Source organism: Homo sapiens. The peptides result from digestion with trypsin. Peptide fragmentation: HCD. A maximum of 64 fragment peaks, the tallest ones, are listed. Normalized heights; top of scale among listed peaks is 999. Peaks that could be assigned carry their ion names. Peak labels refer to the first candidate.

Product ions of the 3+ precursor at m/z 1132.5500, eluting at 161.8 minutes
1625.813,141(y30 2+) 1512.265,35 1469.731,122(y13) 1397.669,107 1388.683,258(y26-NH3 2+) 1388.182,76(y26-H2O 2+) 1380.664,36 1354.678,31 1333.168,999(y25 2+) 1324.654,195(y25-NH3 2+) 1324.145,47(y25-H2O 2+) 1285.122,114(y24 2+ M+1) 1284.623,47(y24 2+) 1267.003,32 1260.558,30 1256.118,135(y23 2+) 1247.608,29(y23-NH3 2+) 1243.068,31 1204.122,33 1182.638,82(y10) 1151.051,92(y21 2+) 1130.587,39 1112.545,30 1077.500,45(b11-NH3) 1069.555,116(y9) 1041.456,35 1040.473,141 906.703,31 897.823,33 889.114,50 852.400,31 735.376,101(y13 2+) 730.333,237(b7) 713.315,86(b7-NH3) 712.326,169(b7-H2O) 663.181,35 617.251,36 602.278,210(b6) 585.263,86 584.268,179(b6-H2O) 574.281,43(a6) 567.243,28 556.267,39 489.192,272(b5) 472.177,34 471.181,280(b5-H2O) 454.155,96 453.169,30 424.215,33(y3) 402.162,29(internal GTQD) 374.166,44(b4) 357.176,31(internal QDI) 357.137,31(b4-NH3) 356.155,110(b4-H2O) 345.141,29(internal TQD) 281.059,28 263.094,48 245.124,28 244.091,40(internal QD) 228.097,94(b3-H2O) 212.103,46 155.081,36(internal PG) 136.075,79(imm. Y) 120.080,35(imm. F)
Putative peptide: SGTQDIQPGPLFNNNADGVATDITSTRSLNYK selected as M+1 - strong
Monoisotopic mass: 3393.6437 Da
Matched intensity: 79%
Source protein: Zinc finger CCCH-type antiviral protein 1 (ZC3HAV1, Q7Z2W4)
Taxon: Homo sapiens
Neutral mass: 3394.628 Da (M+1 peak)
Order not fixed by the main ion series: S1-G2, T3-Q4, P10-L11, F12-V19, A20-D22, T24-L29, N30-K32